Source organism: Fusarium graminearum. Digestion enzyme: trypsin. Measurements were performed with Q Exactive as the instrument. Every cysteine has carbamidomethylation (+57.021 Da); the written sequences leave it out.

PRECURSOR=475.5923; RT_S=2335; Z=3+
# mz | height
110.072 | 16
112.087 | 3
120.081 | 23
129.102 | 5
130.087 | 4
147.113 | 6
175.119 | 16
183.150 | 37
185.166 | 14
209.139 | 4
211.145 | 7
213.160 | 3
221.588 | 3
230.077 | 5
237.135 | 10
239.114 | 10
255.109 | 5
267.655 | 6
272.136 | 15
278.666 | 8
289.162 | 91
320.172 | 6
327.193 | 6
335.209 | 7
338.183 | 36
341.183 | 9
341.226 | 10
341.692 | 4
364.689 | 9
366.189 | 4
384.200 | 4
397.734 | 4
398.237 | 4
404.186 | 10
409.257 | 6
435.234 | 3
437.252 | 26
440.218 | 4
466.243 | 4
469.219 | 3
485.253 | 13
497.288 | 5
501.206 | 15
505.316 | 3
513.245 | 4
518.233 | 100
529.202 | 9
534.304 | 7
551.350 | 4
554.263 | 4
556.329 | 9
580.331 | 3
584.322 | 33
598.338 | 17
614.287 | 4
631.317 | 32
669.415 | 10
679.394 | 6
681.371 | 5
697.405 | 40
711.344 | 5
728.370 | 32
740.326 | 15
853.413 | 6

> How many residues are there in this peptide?
It has 12 residues.

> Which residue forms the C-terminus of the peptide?
Residue: arginine (R).

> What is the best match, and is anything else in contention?
VTHVFLPINDNR
Assignment confidence: 99%

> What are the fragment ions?
y4 518.233 | y2 289.162 | b6 697.405 | internal LP-CO 183.150 | b3 338.183 | b5 584.322 | y5 631.317 | y6 728.370 | b4 437.252 | immonium F 120.081 | immonium H 110.072 | y1 175.119 | y4-NH3 501.206 | y2-NH3 272.136 | internal THVF 485.253 | y3 404.186 | a6 669.415 | internal TH 239.114 | internal HV 237.135 | y6++ 364.689 | a5 556.329 | internal LP 211.145 | b3-H2O 320.172 | a4 409.257 | b6-H2O 679.394 | y6-NH3 711.344 | internal ND 230.077 | internal HVFL 497.288 | internal HV-CO 209.139 | b7++ 397.734 | y5-NH3 614.287 | internal PIND 440.218 | immonium R-NH3 112.087

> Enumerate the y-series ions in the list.
y1, y2, y3, y4, y5 and y6.

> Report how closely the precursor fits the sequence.
Theory gives m/z 475.5930; the error is then -1.5 ppm.